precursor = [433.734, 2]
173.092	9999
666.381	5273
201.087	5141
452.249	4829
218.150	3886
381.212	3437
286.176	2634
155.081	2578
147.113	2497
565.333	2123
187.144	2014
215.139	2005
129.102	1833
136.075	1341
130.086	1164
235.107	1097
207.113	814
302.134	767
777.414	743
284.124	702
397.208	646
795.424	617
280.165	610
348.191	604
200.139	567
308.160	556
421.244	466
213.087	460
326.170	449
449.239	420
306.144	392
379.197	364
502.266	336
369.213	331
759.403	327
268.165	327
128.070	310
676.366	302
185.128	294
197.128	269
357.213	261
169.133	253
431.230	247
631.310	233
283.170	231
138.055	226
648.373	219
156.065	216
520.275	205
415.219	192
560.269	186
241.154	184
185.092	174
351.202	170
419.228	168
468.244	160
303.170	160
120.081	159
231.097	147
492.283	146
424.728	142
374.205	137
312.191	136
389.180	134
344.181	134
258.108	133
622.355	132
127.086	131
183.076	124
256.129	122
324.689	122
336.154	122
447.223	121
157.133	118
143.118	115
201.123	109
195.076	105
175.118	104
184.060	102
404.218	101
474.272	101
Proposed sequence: AETLAYAK
Match confidence: 0.99
PTMs: none
Cleavages seen: 7 of 7
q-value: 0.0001
Protein: Putative rRNA methyltransferase (AXG93_1774s1070, A0A176W1Q6)
Location: 661-668
Observed mass: 865.453 Da
Residues whose order the peaks leave open: none
Interpreted peaks: a2 at 173.092, y6 at 666.381, b2 at 201.087, y4 at 452.249, y2 at 218.150, y3 at 381.212, int(TLA) at 286.176, y1 at 147.113, y5 at 565.333, int(TL-CO) at 187.144, int(TL) at 215.139, y1-H2O at 129.102, immonium Y at 136.075, y1-NH3 at 130.086, int(AY) at 235.107, int(AY-CO) at 207.113, b3 at 302.134, y7-H2O at 777.414, b3-H2O at 284.124, b4-H2O at 397.208, y7 at 795.424, int(LAY) at 348.191, y2-H2O at 200.139, int(ET-H2O) at 213.087, int(ETL-H2O) at 326.170, int(TLAY) at 449.239, int(AYA) at 306.144, int(TLA-H2O) at 268.165, int(LA) at 185.128, int(TL-H2O) at 197.128, b6-H2O at 631.310, y5 2+ at 283.170, y6-H2O at 648.373, b4 at 415.219, int(LAYA) at 419.228, b5-H2O at 468.244, int(ET) at 231.097, prec-H2O 2+ at 424.728, int(ETL) at 344.181, b2-H2O at 183.076, y6-H2O 2+ at 324.689, int(LA-CO) at 157.133, y2-NH3 at 201.123

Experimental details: The biological material was derived from Marchantia polymorpha. The proteins underwent trypsin digestion. The instrument was Orbitrap Exploris 480, and the fragmentation method was HCD.